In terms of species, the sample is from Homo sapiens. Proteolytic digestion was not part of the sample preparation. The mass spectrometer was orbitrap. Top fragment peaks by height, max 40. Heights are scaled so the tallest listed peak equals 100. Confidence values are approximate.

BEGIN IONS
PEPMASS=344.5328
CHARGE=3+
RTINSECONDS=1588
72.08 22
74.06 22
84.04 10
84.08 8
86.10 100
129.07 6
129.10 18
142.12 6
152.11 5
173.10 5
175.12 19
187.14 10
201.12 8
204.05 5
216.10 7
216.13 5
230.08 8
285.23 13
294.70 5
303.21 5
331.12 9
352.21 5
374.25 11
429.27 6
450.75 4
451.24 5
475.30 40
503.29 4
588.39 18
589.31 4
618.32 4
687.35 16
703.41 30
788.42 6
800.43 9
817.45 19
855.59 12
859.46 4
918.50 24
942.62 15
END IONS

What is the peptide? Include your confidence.
LTNDLTAKR
Probability correct: 99%
Other candidates: none in contention

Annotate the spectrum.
[(175.12, "y1"), (303.21, "y2"), (374.25, "y3"), (475.30, "y4"), (588.39, "y5"), (294.70, "y5^2"), (703.41, "y6"), (352.21, "y6^2"), (817.45, "y7"), (918.50, "y8"), (800.43, "y7-NH3"), (450.75, "y8-H2O^2"), (451.24, "y8-NH3^2"), (187.14, "a2"), (216.10, "internal-TN"), (230.08, "internal-ND"), (331.12, "internal-TND"), (74.06, "immonium T"), (84.08, "immonium K-NH3"), (86.10, "immonium L/I")]

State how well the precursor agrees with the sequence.
Calc. m/z 344.5330, error -0.5 ppm.

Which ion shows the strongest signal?
m/z 86.10 is due to immonium L/I, that is, the immonium ion of leucine or isoleucine.

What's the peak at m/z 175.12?
It is y1 at m/z 175.12: the last residue (R), charge 1+.